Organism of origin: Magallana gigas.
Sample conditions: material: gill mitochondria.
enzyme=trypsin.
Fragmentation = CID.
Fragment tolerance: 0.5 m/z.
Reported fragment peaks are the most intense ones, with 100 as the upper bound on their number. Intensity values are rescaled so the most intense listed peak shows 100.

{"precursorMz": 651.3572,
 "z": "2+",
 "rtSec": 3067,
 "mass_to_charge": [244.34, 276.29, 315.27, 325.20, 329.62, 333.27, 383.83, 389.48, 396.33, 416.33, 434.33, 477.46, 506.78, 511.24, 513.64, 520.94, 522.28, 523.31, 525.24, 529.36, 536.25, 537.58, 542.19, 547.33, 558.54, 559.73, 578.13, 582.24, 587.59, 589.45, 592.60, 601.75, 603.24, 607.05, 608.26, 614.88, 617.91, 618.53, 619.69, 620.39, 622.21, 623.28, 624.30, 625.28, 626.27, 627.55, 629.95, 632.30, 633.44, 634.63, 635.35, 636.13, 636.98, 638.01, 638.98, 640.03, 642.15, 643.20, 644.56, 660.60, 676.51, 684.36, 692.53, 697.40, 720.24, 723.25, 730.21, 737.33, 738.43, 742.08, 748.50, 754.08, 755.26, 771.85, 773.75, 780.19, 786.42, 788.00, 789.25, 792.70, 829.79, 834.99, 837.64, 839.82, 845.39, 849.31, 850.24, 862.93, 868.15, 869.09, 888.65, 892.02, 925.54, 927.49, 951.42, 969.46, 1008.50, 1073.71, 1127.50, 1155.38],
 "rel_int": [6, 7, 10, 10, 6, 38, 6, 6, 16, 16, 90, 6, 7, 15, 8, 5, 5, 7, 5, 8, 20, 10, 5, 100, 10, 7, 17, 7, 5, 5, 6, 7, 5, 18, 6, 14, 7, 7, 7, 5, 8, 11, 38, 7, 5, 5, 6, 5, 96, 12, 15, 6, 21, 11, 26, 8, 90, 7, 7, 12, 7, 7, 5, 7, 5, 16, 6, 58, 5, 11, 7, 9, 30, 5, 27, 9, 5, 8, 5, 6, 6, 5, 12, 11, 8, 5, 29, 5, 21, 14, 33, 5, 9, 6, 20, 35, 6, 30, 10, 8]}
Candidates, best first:
- EVNADLIITGTR (99%)
Chemical formula: C55H96N16O20
Error: +0.9 ppm
Explained intensity: 42%
Bond coverage: 9 of 11
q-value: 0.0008
Source protein: UspA domain-containing protein (CGI_10025135, K1RXH3)
Organism: Magallana gigas
Observed mass: 1300.700 Da
Stretches of unproven order: E1-V2, N3-A4
Fragment assignments: 276.29 = y2, 315.27 = a3 or y3-H2O, 325.20 = b3-H2O, 333.27 = y3, 396.33 = b4-H2O, 416.33 = y4-H2O, 434.33 = y4, 511.24 = b5-H2O, 529.36 = b5, 537.58 = y10²⁺, 547.33 = y5, 624.30 = b6-H2O, 660.60 = y6, 737.33 = b7-H2O, 755.26 = b7, 773.75 = y7, 888.65 = y8, 951.42 = b9-H2O, 969.46 = b9, 1008.50 = b10-H2O, 1073.71 = y10, 1127.50 = b11